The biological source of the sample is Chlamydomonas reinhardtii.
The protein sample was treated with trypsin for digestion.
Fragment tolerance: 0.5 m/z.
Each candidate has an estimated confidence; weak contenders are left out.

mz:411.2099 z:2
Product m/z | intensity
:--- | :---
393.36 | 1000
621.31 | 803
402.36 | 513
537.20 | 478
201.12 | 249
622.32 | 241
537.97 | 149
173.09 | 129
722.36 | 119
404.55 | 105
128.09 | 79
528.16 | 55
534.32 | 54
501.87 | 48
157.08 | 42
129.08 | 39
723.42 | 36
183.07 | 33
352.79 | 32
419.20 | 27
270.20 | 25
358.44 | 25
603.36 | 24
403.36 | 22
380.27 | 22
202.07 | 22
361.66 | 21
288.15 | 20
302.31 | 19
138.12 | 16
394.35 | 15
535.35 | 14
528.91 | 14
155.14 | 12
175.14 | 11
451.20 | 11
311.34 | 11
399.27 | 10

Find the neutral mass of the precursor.
820.405 Da. Working: subtract the proton mass 1.00728 from the m/z, then multiply by 2.

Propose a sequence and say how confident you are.
VTSDMLR
Confidence: 99%

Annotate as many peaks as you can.
ion	m/z
y5	621.31
p-H2O++	402.36
b2	201.12
y5 isotope	622.32
a2	173.09
y6	722.36
y1-H2O	157.08
y6 isotope	723.42
b2-H2O	183.07
y3	419.20
y5-H2O	603.36
y6++	361.66
y1	175.14